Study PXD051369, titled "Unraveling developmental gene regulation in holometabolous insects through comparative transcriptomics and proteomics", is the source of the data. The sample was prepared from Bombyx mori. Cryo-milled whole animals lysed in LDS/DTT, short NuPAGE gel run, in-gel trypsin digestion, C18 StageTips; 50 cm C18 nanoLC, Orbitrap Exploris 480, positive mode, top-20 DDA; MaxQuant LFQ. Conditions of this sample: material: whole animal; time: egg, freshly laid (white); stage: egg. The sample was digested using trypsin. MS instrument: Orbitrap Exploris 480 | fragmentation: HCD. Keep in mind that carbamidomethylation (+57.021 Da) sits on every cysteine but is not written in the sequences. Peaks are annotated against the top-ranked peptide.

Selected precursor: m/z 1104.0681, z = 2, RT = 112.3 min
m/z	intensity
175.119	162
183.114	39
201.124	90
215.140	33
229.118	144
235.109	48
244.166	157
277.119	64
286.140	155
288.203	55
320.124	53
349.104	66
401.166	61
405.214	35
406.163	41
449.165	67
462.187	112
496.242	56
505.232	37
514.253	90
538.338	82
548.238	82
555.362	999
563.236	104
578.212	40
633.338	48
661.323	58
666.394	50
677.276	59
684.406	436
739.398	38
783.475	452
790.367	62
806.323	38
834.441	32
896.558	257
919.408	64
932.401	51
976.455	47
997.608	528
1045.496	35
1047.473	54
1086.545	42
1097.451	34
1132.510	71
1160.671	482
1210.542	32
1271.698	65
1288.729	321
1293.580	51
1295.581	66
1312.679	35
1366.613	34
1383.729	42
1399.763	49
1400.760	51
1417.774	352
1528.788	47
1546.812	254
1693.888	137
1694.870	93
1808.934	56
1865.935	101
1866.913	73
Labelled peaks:
175.12,y1 +R
288.20,y2 +I
555.36,y5 +PGL
684.41,y6 +E
783.48,y7 +V
896.56,y8 +I
997.61,y9 +T
1160.67,y10 +Y
1288.73,y11 +Q
1417.77,y12 +E
1546.81,y13 +E
1693.89,y14 +F
1808.93,y15 +D
1865.94,y16 +G
229.12,b2 +LD
514.25,b5 +IGD
661.32,b6 +F
790.37,b7 +E
919.41,b8 +E
1047.47,b9 +Q
1210.54,b10 +Y
538.34,y5-NH3
666.39,y6-H2O
1271.70,y11-NH3
1399.76,y12-H2O
1400.76,y12-NH3
1528.79,y13-H2O
496.24,b5-H2O
1293.58,b11-H2O
201.12,a2
215.14,int TI
277.12,int FE
286.14,int DIG
320.12,int GDF
401.17,int DIGD
406.16,int FEE
Proposed sequence: LDIGDFEEQYTIVEPGLIR (99%)
Chemical formula: C100H155N23O33
Monoisotopic mass: 2206.1158 Da
Intensity explained: 79%
Cleavages seen: 15 of 18
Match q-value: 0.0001
Protein's organism: Bombyx mori